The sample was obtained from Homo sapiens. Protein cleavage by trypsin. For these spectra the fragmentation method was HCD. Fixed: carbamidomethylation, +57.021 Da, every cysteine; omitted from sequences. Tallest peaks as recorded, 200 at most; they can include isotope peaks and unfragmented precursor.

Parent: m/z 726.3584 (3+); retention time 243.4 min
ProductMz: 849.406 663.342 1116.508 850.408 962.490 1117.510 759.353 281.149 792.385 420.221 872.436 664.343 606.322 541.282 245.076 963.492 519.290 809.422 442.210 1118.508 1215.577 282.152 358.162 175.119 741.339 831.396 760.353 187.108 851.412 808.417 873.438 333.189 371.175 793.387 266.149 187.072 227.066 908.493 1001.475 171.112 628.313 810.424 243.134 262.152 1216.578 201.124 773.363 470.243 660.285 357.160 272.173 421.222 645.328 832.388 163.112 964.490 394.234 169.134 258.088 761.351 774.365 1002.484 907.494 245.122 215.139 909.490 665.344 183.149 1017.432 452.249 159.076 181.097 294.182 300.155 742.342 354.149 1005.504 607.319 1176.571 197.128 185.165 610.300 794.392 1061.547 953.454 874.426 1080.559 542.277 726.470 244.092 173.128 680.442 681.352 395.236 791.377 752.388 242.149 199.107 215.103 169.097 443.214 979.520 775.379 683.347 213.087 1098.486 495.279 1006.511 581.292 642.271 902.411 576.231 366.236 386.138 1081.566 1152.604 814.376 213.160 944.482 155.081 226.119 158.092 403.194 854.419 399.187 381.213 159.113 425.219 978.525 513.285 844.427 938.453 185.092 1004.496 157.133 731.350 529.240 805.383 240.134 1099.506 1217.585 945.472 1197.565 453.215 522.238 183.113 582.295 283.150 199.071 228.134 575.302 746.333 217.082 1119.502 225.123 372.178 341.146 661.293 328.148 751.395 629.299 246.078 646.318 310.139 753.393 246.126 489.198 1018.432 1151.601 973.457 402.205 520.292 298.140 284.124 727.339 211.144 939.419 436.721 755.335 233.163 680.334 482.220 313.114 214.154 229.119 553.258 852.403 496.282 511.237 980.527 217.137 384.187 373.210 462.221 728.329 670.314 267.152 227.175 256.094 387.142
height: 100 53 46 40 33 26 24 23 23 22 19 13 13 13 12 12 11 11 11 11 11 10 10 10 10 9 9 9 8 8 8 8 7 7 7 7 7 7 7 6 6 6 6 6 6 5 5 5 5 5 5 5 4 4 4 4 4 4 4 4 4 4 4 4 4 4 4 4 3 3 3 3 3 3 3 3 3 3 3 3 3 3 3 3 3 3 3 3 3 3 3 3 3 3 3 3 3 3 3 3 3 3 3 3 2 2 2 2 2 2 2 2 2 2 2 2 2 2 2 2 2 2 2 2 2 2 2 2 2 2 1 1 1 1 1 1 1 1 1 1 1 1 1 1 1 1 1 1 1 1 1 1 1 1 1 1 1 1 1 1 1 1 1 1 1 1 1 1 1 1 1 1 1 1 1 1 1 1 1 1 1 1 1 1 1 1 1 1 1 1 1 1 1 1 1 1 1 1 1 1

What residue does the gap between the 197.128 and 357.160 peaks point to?
The residue mass of cysteine (C) with carbamidomethylation is 160.031, which matches the gap of 160.032.

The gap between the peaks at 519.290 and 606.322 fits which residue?
Peak-to-peak difference 87.032; matches serine (S), residue mass 87.032.

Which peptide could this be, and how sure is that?
VPCLASMIEDVLGEGSVSASR
Confidence: almost certain, 99%
Other possibilities: -

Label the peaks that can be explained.
158.092 is y1-17; 159.076 is internal-AS; 159.113 is internal-SV-28; 169.097 is internal-SV-18; 169.134 is a2; 171.112 is internal-LG; 175.119 is y1; 185.165 is internal-VL-28; 187.072 is internal-GE; 187.108 is internal-SV; 197.128 is b2; 213.160 is internal-VL; 215.103 is internal-DV; 215.139 is internal-IE-28; 217.082 is internal-ED-28; 225.123 is internal-IE-18; 227.066 is internal-ED-18; 243.134 is internal-IE; 244.092 is internal-GEG; 245.076 is internal-ED; 245.122 is y2-17; 246.078 is internal-ED isotope; 246.126 is y2-17 isotope; 262.152 is y2; 300.155 is internal-LGE; 333.189 is y3; 357.160 is b3; 358.162 is internal-IED; 371.175 is internal-PCL; 372.178 is internal-PCL isotope; 402.205 is y4-18; 403.194 is y4-17; 420.221 is y4; 421.222 is y4 isotope; 442.210 is internal-PCLA; 443.214 is internal-PCLA isotope; 470.243 is b4; 489.198 is internal-MIED; 513.285 is a5; 519.290 is y5; 520.292 is y5 isotope; 541.282 is b5; 606.322 is y6; 610.300 is b6-18; 628.313 is b6; 645.328 is y7-18; 646.318 is y7-17; 660.285 is internal-PCLASM; 661.293 is internal-PCLASM isotope; 663.342 is y7; 664.343 is y7 isotope; 665.344 is y7 2nd isotope; 741.339 is b7-18; 742.342 is b7-18 isotope; 759.353 is b7; 760.353 is b7 isotope; 761.351 is b7 2nd isotope; 775.379 is y15^2; 792.385 is y8; 793.387 is y8 isotope; 794.392 is y8 2nd isotope; 831.396 is y9-18; 832.388 is y9-17; 849.406 is y9; 850.408 is y9 isotope; 851.412 is y9 2nd isotope; 854.419 is y17^2; 872.436 is b8; 873.438 is b8 isotope; 944.482 is y10-18; 945.472 is y10-17; 962.490 is y10; 963.492 is y10 isotope; 964.490 is y10 2nd isotope; 1001.475 is b9; 1002.484 is b9 isotope; 1098.486 is b10-18; 1116.508 is b10; 1117.510 is b10 isotope; 1118.508 is b10 2nd isotope; 1119.502 is b10 3rd isotope; 1197.565 is b11-18; 1215.577 is b11; 1216.578 is b11 isotope; 1217.585 is b11 2nd isotope

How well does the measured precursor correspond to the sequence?
The calculated m/z is 726.3574, so the error is +1.4 ppm.

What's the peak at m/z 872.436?
The ion b8 accounts for m/z 872.436: the first 8 residues (VPCLASMI), charge 1+.